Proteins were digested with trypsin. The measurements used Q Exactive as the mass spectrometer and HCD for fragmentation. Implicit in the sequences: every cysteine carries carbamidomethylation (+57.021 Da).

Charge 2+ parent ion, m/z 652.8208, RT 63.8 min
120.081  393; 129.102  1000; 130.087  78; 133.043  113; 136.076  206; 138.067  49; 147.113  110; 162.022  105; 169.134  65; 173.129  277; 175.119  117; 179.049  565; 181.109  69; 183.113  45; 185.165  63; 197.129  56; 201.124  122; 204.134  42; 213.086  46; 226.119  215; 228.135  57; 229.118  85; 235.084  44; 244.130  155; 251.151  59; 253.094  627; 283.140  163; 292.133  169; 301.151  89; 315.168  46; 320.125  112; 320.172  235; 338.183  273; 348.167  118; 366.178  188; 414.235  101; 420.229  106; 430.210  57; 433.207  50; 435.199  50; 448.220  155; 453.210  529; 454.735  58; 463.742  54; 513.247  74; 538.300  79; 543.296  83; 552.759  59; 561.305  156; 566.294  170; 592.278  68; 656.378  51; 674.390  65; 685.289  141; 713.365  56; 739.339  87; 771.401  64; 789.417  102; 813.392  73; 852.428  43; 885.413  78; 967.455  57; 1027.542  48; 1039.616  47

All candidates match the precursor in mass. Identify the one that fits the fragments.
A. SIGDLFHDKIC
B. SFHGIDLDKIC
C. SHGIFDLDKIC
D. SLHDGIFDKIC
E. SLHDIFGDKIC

Option E.

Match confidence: high
Peak labels: 120.081 is imm(F) | 133.043 is imm(C(cam)) | 173.129 is a2 | 179.049 is y1 | 183.113 is b2-H2O | 201.124 is b2 | 292.133 is y2 | 301.151 is internal GDK | 320.125 is internal FGD | 320.172 is b3-H2O | 338.183 is b3 | 366.178 is internal LHD | 414.235 is internal GDKI | 420.229 is y3 | 433.207 is internal DIFG | 435.199 is b4-H2O | 448.220 is internal FGDK | 453.210 is b4 | 513.247 is internal HDIF | 538.300 is a5 | 552.759 is y9 2+ | 566.294 is b5 | 592.278 is y5 | 713.365 is b6 | 739.339 is y6 | 852.428 is y7 | 885.413 is b8 | 967.455 is y8